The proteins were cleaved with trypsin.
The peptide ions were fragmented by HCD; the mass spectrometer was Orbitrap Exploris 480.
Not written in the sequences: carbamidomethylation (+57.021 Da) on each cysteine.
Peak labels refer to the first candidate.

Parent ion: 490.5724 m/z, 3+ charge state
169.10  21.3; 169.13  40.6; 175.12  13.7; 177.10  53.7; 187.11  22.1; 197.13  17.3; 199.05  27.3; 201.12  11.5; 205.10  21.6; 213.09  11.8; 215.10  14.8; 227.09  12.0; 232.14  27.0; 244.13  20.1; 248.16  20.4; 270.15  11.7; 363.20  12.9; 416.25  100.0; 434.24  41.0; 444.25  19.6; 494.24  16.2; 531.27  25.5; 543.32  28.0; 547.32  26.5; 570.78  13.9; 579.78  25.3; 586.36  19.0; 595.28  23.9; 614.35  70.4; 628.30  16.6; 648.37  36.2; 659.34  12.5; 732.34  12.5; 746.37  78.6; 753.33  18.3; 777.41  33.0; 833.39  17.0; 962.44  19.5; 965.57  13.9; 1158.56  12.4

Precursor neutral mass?
Neutral mass = 3 × (m/z − 1.00728) = 1468.695 Da.

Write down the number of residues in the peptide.
Residue count: 13.

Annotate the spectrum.
494.24 (y_4), 595.28 (y_5 +T), 732.34 (y_6 +H), 833.39 (y_7 +T), 962.44 (y_8 +E), 1158.56 (y_10 +PV), 579.78 (y_10++), 628.30 (y_11++ +P), 215.10 (b_2 +VD), 570.78 (y_10-H2O++), 187.11 (a_2)

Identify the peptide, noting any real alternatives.
VDPPVETHTFGRD - almost certain, 99%

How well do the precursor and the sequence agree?
theoretical_mz=490.5722; error=+0.5 ppm.

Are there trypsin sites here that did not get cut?
1, namely after R12.